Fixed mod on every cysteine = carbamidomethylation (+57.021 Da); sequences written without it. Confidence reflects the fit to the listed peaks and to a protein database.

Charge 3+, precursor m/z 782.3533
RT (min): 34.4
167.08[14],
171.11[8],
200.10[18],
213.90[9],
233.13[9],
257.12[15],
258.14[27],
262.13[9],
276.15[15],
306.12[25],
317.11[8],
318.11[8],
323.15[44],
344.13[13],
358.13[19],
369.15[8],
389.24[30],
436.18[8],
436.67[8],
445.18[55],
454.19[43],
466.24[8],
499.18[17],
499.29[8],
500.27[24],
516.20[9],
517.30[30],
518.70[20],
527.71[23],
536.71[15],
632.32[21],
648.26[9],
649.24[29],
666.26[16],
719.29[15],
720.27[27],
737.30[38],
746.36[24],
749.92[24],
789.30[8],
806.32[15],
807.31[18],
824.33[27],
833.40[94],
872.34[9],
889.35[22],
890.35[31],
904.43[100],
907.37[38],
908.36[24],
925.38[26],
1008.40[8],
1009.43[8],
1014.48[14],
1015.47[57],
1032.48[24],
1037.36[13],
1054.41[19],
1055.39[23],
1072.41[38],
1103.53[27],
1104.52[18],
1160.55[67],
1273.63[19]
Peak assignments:
y2 +EK: 276.15
y3 +L: 389.24
y4 +Q: 517.30
y5 +D: 632.32
y6 +N: 746.36
y7 +S: 833.40
y8 +A: 904.43
y9 +Q: 1032.48
y10 +A: 1103.53
y11 +G: 1160.55
y12 +I: 1273.63
b3 +QGH: 323.15
b6 +PMD: 666.26
b7 +A: 737.30
b7++: 369.15
b8 +S: 824.33
b9 +T: 925.38
b10 +M(+15.99): 1072.41
b10++: 536.71
y2-H2O: 258.14
y4-H2O: 499.29
y4-NH3: 500.27
y9-H2O: 1014.48
y9-NH3: 1015.47
b3-NH3: 306.12
b6-H2O: 648.26
b6-NH3: 649.24
b7-H2O: 719.29
b7-NH3: 720.27
b8-H2O: 806.32
b8-NH3: 807.31
b9-H2O: 907.37
b9-H2O++: 454.19
b10-H2O: 1054.41
b10-NH3: 1055.39
b10-H2O++: 527.71
internal IG: 171.11
internal AQ: 200.10
internal GAQ: 257.12
internal SND: 317.11
internal MDA: 318.11
internal PMD: 344.13
internal NDQ: 358.13
Best match: QGHPMDASTM(+15.99)IGAQASNDQLEK (almost certain, 99%)
Molecular formula: C94H153N29O37S2
Error: -1.8 ppm
Protein match: Aldehyde dehydrogenase (SAMN04488557_0394, A0A1I7MV16)
Protein positions: 330-351
Measured neutral mass: 2344.038 Da
Order taken from the database: Q1-H3, P4-D6, E21-K22

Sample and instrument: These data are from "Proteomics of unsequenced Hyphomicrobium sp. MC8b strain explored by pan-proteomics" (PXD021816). The sample under study is from Hyphomicrobium sp. MC8b. Sample details: strain: MC8b; material: cells; medium: mineral minimal medium; time: exponential phase; genome: PRJEB40967. The proteins were cleaved with trypsin. Mass spectrometer used: Q Exactive HF.